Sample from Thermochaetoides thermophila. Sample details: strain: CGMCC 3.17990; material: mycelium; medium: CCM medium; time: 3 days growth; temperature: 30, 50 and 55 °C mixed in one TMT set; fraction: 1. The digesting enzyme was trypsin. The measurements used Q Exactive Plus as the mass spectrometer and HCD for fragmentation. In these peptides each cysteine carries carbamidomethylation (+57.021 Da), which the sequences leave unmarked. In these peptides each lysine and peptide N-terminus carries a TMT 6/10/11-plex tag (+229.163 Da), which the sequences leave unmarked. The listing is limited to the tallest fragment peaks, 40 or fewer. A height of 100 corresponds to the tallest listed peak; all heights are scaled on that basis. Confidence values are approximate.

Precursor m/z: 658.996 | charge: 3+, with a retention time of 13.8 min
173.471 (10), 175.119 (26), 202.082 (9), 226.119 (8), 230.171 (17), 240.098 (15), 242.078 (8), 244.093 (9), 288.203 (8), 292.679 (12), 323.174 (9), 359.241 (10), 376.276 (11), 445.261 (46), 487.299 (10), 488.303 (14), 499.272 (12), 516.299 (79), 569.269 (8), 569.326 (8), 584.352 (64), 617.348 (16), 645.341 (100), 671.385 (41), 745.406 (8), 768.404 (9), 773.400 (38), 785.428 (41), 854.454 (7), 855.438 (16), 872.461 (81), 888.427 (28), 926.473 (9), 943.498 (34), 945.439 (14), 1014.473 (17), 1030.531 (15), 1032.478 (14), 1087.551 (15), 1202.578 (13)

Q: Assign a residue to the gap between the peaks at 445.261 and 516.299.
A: A residue mass of 71.037, that of alanine (A), matches the observed gap of 71.038.

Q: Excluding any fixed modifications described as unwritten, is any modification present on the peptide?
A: No reportable modification.

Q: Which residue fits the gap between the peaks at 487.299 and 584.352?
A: Gap: 97.053 | Match: proline (P) | Residue mass: 97.053

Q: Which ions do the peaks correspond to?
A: y(1) +R 175.119, y(2) +L 288.203, y(3) +A 359.241, y(4) +Q 487.299, y(5) +P 584.352, y(5)(2+) 292.679, y(6) +S 671.385, y(7) +N 785.428, y(8) +S 872.461, y(9) +A 943.498, y(10) +S 1030.531, y(11) +G 1087.551, y(12) +D 1202.578, b(2) +SQ 445.261, b(3) +A 516.299, b(4) +E 645.341, b(5) +Q 773.400, b(6) +D 888.427, b(8) +GS 1032.478, y(7)-17 768.404, y(8)-18 854.454, y(8)-17 855.438, y(9)-17 926.473, b(3)-17 499.272, b(8)-18 1014.473, a(3) 488.303, a(4) 617.348, a(5) 745.406, int(SN) 202.082, int(PQ) 226.119, int(QD) 244.093, cleaved tag 230.171

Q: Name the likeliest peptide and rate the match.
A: SQAEQDGSASNSPQALR, probability 99%

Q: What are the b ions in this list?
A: b2, b3, b4, b5, b6 and b8.

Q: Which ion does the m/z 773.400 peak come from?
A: The signal at m/z 773.400 corresponds to b(5), namely the first 5 residues (SQAEQ), charge 1+.